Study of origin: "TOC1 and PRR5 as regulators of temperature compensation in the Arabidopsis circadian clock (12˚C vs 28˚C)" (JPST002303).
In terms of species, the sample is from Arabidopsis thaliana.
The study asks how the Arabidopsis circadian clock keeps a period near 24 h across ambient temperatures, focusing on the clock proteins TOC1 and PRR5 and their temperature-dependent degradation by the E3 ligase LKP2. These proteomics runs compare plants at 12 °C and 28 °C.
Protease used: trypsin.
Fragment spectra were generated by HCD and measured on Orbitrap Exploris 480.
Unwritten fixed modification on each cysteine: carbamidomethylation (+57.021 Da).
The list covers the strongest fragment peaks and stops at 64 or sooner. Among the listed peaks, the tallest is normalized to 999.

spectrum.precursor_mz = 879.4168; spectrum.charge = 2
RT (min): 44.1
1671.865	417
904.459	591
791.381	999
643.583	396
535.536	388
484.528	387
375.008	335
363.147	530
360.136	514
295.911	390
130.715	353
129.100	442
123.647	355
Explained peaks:
y7 791.381
y8 904.459
b3 360.136
Proposed peptides:
1. TEEIDEHLTAISERD, probability 60%
Neutral mass: 1756.819 Da